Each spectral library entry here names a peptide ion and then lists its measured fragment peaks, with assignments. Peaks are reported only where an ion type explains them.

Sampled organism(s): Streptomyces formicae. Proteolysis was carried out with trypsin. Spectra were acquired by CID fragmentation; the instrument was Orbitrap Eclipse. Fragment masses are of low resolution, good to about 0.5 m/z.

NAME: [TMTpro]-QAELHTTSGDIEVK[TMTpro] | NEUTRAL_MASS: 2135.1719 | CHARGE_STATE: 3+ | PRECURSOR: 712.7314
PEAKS
442.2:221 (b5++);
451.3:797 (y1);
452.3:112 (y1 iso1);
534.4:270 (b7-H2O++);
550.3:593 (y2);
551.3:112 (y2 iso1);
577.8:204 (b8-H2O++);
586.8:153 (b8++);
606.3:121 (b9-H2O++);
633.4:335 (b3);
663.8:273 (b10-H2O++);
672.8:1000 (b10++);
679.4:798 (y3);
680.4:142 (y3 iso1);
729.3:560 (b11++);
746.4:279 (b4);
752.5:190 (y11++);
792.5:365 (y4);
793.8:891 (b12++);
834.4:84 (b13-H2O++);
843.4:533 (b13++);
883.5:118 (b5);
907.5:130 (y5);
964.6:299 (y6);
1051.6:174 (y7);
1152.6:192 (y8);
1153.6:107 (y8 iso1);
1253.7:100 (y9)
$$$$
Conf.: 0.99

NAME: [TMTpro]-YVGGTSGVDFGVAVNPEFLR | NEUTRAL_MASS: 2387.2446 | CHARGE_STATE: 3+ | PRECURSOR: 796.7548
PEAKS
564.4:446 (y4);
567.4:181 (b2);
644.3:223 (b10++ or y5-NH3);
661.3:517 (y5);
664.0:161 (b11-H2O++);
672.8:409 (b11++);
713.4:197 (b12-H2O++);
722.4:810 (b12++);
757.9:1000 (b13++);
775.4:962 (y6);
776.4:336 (y6 iso1);
855.6:122 (b15-H2O++);
874.5:594 (y7);
875.5:205 (y7 iso1);
945.6:621 (y8);
946.5:128 (y8 iso1);
1025.6:186 (b8);
1101.7:173 (y10);
1107.6:189 (b19++);
1140.6:130 (b9)
$$$$
Conf.: 0.99

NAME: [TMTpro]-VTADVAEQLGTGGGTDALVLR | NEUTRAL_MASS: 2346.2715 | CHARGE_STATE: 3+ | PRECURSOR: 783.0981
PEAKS
288.2:603 (y2);
387.3:853 (y3);
500.4:385 (y4);
571.4:358 (y5);
644.8:557 (b10++);
686.4:578 (y6);
695.4:828 (b11++);
752.4:471 (b13++);
790.5:391 (b5);
844.5:527 (y8);
861.5:572 (b6);
862.4:386 (b6 iso1);
901.6:762 (y9);
902.5:443 (y9 iso1);
924.5:370 (b17++);
958.5:850 (y10);
959.6:456 (y10 iso1);
981.0:717 (b18++);
990.6:510 (b7);
1030.6:806 (b19++);
1087.6:1000 (b20++);
1116.6:555 (y12);
1231.7:365 (b9)
$$$$
Conf.: 0.99